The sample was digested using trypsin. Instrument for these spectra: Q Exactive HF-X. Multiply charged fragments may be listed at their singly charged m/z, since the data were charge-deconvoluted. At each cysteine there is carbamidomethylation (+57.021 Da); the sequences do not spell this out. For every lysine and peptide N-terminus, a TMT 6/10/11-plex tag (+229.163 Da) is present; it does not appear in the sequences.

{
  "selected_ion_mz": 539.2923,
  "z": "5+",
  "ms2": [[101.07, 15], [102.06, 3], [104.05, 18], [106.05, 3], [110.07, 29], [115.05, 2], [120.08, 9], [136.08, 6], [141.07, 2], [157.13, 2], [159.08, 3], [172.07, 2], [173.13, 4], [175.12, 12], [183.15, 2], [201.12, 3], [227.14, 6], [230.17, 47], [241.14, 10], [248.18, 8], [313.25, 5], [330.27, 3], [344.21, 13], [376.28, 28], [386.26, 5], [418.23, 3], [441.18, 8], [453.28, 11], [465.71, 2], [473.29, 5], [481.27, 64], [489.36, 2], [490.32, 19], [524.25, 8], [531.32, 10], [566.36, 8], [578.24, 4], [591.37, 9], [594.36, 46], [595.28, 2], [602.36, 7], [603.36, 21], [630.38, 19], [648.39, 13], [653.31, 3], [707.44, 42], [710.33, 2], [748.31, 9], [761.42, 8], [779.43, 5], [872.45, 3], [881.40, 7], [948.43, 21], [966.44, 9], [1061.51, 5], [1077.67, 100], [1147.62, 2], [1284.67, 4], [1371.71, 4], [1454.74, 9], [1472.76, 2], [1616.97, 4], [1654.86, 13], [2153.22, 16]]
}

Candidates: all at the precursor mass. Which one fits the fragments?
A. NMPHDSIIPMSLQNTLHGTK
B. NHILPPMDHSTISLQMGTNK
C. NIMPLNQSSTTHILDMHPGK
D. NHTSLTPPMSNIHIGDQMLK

B; NHILPPMDHSTISLQMGTNK. Per candidate, the matched b and y ions number 2 for A, 14 for B, 2 for C and 5 for D.

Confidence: 99%
Interpreted peaks:
376.28 y1
490.32 y2
591.37 y3
648.39 y4
779.43 y5
344.21 b1
481.27 b2
241.14 b2²⁺
594.36 b3
707.44 b4
1147.62 b8
1284.67 b9
1371.71 b10
1472.76 b11
473.29 y2-NH3
630.38 y4-H2O
761.42 y5-H2O
1454.74 b11-H2O
1654.86 b13-H2O
453.28 a2
566.36 a3
141.07 int(GT-H2O)
159.08 int(GT)
173.13 int(IS-CO)
201.12 int(IS)
441.18 int(PPMD)
578.24 int(PPMDH)
101.07 immonium Q
104.05 immonium M
110.07 immonium H
230.17 intact tag